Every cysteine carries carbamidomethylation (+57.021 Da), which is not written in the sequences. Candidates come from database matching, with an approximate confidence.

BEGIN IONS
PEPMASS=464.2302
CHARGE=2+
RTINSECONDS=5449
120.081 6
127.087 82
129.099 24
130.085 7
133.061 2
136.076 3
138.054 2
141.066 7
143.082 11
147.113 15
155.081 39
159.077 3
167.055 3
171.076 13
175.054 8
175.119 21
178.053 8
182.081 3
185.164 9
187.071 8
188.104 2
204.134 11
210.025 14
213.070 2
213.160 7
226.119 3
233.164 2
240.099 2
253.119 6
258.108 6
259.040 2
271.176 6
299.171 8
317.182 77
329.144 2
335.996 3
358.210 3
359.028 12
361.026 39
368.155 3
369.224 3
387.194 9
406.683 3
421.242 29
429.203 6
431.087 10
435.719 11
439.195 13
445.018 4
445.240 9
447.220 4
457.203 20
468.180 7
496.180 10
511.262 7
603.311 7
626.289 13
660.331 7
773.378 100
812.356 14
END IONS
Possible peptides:
1. GPP(+15.99)GSAGAP(+15.99)GK - highly likely
Modified residues: oxidation on P3 and oxidation on P9 | Chemical formula: C38H62N12O15 | Mass error: +0.1 ppm | Backbone bonds with an ion: 8 of 10 | Source protein: Collagen alpha-1(I) chain (COL1A1, P02452) | Residues: 1142-1152 | Species: Homo sapiens | Order not fixed by the main ion series: S5-A6, G7-A8
Annotated peaks:
m/z 127.087: a2
m/z 130.085: y1-NH3
m/z 141.066: int(SA-H2O)
m/z 143.082: int(P(+15.99)G-CO)
m/z 147.113: y1
m/z 155.081: b2
m/z 159.077: int(SA)
m/z 171.076: int(P(+15.99)G)
m/z 204.134: y2
m/z 240.099: int(P(+15.99)GS-H2O)
m/z 258.108: int(P(+15.99)GS)
m/z 299.171: y3-H2O
m/z 317.182: y3
m/z 329.144: int(P(+15.99)GSA)
m/z 387.194: y9^2
m/z 435.719: y10^2
m/z 445.240: y5
m/z 457.203: int(P(+15.99)GSAGA)
m/z 603.311: y7
m/z 660.331: y8
m/z 773.378: y9

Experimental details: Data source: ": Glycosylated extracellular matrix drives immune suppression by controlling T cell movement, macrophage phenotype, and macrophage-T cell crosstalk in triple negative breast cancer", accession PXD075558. Sample source (organism): Homo sapiens. Digestion was done with trypsin. What were the spectra measured on? Q Exactive.